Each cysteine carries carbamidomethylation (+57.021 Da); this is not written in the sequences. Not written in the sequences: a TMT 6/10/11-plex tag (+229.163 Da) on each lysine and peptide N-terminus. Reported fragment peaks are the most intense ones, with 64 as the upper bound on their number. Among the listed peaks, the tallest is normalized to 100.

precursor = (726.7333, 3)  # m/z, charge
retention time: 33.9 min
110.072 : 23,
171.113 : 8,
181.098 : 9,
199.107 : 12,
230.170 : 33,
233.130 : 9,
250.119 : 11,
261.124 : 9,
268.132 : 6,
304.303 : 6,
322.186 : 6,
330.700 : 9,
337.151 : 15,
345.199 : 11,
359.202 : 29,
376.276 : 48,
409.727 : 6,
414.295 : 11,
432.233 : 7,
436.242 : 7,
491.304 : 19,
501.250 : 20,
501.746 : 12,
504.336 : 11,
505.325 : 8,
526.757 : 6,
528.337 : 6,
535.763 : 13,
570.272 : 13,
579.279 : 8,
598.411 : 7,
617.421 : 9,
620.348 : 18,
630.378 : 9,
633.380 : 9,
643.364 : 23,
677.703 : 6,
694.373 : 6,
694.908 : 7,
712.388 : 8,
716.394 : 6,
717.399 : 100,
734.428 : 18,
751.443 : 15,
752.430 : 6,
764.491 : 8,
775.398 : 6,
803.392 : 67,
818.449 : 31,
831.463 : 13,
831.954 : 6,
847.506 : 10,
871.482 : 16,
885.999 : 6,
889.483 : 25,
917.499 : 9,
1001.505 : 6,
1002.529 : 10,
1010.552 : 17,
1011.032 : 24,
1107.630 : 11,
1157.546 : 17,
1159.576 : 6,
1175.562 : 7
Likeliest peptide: DSPTQEREELFIQK
Confidence: 90%
Mods: only the fixed ones
Elemental formula: C90[13C]8H158N22[15N]2O31
Monoisotopic mass: 2177.1734 Da
Error: +2.1 ppm
Intensity explained: 15%
Backbone bonds with an ion: 6 of 13
Order taken from the database: P3-L10
Explained peaks:
m/z 376.276: y1
m/z 230.170: tag ion
m/z 504.336: y2
m/z 345.199: b1
m/z 917.499: y13^2
m/z 617.421: y3
m/z 764.491: y4
m/z 432.233: b2
Looks chimeric with: AINDCPTSSLATPEDK, charge 3, m/z 726.38; its peaks: b2 414.295, y2 491.304, b3 528.337, y3 620.348, b4 643.364, y4 717.399, b5 803.392, y5 818.449, y6 889.483, b9 1175.562

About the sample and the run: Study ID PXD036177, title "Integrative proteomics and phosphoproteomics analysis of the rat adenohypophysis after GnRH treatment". Sampled organism(s): Rattus norvegicus. The sample: material: adenohypophysis; multiplexed conditions: negative control and GnRH (gonadorelin) treated. Enzyme used for proteolysis: trypsin. Run on Q Exactive HF, fragmented with HCD.